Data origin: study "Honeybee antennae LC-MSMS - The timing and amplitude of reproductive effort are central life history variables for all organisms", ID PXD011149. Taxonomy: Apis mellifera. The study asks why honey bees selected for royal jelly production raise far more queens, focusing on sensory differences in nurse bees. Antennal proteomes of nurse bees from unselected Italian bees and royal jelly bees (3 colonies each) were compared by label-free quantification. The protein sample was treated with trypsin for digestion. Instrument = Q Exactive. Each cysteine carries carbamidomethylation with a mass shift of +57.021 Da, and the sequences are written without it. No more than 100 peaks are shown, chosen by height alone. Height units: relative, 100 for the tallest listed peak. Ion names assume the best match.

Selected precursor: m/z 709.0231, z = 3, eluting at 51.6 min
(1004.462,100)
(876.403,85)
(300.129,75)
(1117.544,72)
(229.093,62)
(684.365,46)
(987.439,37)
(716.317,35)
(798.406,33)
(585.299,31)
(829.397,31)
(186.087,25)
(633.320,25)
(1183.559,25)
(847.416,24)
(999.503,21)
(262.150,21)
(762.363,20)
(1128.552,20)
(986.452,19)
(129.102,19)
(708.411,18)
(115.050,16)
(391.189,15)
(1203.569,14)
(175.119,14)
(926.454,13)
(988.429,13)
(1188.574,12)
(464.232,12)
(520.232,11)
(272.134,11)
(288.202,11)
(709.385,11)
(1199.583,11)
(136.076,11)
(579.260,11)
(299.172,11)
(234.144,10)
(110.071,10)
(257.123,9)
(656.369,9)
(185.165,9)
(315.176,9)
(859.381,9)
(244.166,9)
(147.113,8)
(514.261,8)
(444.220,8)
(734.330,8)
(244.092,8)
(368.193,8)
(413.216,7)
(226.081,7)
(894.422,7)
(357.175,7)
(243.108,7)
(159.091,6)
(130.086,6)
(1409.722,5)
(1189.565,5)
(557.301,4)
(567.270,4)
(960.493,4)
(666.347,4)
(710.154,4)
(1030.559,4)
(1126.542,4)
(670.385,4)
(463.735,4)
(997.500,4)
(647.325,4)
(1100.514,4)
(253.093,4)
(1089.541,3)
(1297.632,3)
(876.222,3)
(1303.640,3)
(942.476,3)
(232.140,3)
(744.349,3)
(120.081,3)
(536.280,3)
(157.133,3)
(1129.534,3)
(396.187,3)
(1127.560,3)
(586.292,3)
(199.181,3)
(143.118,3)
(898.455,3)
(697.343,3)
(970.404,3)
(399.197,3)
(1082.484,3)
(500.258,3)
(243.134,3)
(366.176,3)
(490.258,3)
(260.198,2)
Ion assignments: 110.071 = imm. H, 129.102 = y1-H2O+, 130.086 = y1-NH3+, 147.113 = y1+, 234.144 = y2+, 366.176 = internal-IHD, 368.193 = b3-NH3+, 391.189 = b7-NH3++, 463.735 = b8++, 464.232 = y4+, 490.258 = b9-H2O++, 500.258 = y9++, 514.261 = b4+, 557.301 = a5+, 579.260 = y5+, 585.299 = b5+, 656.369 = a6+, 666.347 = b6-H2O+, 684.365 = b6+, 716.317 = y6+, 762.363 = y14-NH3++, 798.406 = b7+, 829.397 = y7+, 926.454 = b8+, 942.476 = y8+, 997.500 = b9+, 999.503 = y9+, 1126.542 = b10+, 1128.552 = y10+, 1183.559 = b11+, 1199.583 = y11+, 1409.722 = b13+
Top candidate: ERVEAVNQAEGIIHDTESK [high, 98%]
Chemical formula: C88H145N27O34
Mass error: +1.3 ppm
Matched intensity: 32%
Backbone bonds with an ion: 14 of 18
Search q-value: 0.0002
Protein's organism: Apis mellifera
Neutral mass: 2124.047 Da